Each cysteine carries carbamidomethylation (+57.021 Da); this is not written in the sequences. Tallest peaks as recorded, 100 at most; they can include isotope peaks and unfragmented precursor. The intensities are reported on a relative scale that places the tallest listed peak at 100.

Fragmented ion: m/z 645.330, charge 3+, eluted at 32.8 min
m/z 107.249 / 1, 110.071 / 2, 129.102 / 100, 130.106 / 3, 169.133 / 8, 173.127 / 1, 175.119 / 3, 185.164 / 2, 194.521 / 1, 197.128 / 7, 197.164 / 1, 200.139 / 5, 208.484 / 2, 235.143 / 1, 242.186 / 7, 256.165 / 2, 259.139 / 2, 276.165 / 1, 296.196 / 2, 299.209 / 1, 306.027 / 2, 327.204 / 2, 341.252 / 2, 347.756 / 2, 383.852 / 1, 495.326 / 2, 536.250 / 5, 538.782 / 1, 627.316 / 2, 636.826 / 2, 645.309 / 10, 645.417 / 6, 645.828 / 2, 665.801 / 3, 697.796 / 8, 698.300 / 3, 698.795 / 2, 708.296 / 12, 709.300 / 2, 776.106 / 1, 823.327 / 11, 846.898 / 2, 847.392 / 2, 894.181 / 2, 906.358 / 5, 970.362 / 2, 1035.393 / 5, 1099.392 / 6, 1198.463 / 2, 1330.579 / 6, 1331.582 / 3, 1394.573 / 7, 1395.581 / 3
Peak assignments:
y1	175.119
y2	276.165
y4	536.250
y6	708.296
y7	823.327
y8	970.362
y9	1099.392
y10	1198.463
y12	1394.573
y12^2	697.796
y15^2	846.898
b2	242.186
b3	341.252
y2-NH3	259.139
y8-CH4SO	906.358
y12-CH4SO^2	665.801
internal PVV	296.196
internal KVA	299.209
y12^2 M+1	698.300
y12^2 M+2	698.795
y6 M+1	709.300
y15^2 M+1	847.392
y12 M+1	1395.581
Sequence: IKVAKPVVEM[+15.9949]DGDEMTR
Posterior probability: 0.99
Lower-ranked matches: none close
Molecular formula: C81H140N22O28S2
Theoretical neutral mass: 1932.9649 Da
Intensity explained: 33%
Bonds covered: 11 of 16
Protein match: Isocitrate dehydrogenase [NADP], mitochondrial (IDH2, P48735)
Position in protein: 44-60

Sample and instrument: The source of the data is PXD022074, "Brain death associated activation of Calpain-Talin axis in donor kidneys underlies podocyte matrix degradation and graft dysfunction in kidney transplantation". Sampled organism(s): Homo sapiens. Experimental condition: run type: fraction series; material: kidney cortex biopsy, pooled; fraction: gel slice 14. Digestion protease: trypsin. MS/MS acquired on Q Exactive HF.